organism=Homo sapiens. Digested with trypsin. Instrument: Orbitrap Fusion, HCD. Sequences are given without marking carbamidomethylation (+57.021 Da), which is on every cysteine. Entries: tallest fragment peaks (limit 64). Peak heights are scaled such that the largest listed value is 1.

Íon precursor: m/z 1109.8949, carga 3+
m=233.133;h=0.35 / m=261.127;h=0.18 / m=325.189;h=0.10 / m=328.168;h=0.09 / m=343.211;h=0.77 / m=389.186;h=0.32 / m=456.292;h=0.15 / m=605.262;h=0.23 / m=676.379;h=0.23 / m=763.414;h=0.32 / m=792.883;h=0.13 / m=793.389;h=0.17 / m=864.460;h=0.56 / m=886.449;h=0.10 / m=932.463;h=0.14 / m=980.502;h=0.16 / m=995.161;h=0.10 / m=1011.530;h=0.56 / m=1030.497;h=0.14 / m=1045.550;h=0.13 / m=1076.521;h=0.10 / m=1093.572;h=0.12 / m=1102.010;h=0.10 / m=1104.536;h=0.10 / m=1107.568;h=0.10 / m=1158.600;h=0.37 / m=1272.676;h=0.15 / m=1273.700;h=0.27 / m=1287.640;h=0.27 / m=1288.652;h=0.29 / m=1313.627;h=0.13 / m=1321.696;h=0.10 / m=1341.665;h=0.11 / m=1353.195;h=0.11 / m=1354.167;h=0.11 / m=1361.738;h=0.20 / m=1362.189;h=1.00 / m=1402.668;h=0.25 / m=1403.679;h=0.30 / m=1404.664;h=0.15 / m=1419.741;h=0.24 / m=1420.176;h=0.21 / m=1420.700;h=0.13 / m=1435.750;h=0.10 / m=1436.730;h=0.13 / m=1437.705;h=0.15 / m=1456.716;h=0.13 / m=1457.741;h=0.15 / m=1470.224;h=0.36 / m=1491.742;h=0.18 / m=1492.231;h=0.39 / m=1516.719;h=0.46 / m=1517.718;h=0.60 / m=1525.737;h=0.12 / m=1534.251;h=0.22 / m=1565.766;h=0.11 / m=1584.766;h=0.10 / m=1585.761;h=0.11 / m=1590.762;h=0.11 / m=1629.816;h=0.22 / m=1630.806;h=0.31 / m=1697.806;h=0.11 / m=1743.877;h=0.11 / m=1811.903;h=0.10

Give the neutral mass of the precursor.
A neutral mass of 3326.663 Da follows from (m/z − 1.00728) × 3.

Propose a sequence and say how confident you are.
M[+15.9949]LQTDPTARPTIN[+0.9840]ELLNDEFFTSGYIPAR [probable, 85%]

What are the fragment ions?
- y24^2+, 1362.189
- y3, 343.211
- y13 M+1, 1517.718
- y8, 864.460
- y9, 1011.530
- y13, 1516.719
- y10, 1158.600
- y26^2+, 1470.224
- a2, 233.133
- b3, 389.186
- y7, 763.414
- y14 M+1, 1630.806
- y12 M+1, 1403.679
- y11 M+1, 1288.652
- y11, 1287.640
- y12, 1402.668
- y6, 676.379
- b5, 605.262
- y14, 1629.816
- y27^2+, 1534.251
- b2, 261.127
- b14^2+, 793.389
- y4, 456.292
- b9, 1030.497
- b13, 1456.716
- y27-NH3^2+, 1525.737
- y24-H2O^2+, 1353.195
- b14, 1585.761
- b12, 1341.665
- b16, 1811.903
- b3-CH4SO, 325.189
- b19-H2O^2+, 1076.521